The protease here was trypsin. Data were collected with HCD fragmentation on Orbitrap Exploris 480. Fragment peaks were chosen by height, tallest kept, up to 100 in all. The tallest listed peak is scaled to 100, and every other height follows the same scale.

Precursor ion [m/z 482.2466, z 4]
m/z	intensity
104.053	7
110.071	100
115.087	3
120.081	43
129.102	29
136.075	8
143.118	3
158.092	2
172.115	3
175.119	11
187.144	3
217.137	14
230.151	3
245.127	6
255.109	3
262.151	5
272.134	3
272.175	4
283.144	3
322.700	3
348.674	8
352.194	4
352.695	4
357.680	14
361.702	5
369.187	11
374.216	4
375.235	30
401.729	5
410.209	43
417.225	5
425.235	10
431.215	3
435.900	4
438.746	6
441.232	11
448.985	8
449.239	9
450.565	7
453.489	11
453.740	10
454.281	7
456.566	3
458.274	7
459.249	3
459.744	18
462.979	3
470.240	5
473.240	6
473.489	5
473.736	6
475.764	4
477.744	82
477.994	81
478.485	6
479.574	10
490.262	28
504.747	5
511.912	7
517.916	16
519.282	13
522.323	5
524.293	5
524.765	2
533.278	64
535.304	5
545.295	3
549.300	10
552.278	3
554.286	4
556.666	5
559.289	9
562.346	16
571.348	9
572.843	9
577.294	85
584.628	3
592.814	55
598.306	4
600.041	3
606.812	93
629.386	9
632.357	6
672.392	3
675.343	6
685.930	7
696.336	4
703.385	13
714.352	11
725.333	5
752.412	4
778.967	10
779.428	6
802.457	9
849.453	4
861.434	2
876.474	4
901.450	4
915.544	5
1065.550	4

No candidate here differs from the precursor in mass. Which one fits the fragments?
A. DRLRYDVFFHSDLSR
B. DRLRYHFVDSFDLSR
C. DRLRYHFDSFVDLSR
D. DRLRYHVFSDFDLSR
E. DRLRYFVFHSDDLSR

The answer is A.

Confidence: firm
Assignments:
* 110.071 = imm. H
* 120.081 = imm. F
* 136.075 = imm. Y
* 158.092 = y1-NH3
* 175.119 = y1
* 245.127 = y2-NH3
* 255.109 = b2-NH3
* 262.151 = y2
* 272.134 = b2
* 348.674 = y6-H2O++
* 352.695 = b5++
* 357.680 = y6++
* 375.235 = y3
* 410.209 = b6++
* 431.215 = y7++
* 450.565 = b10+++
* 453.489 = y14++++
* 453.740 = y14++++ M+1
* 459.744 = b7++
* 473.240 = y4-NH3
* 477.744 = p-H2O++++
* 477.994 = p-NH3++++
* 479.574 = b11+++
* 490.262 = y4
* 504.747 = y8++
* 517.916 = b12+++
* 524.293 = b4-NH3
* 524.765 = b8-NH3++
* 533.278 = b8++
* 552.278 = y13+++
* 554.286 = y9++
* 559.289 = y5-H2O
* 577.294 = y5
* 606.812 = b9++
* 675.343 = b10++
* 696.336 = y6-H2O
* 714.352 = y6
* 901.450 = b7-NH3
* 1065.550 = b8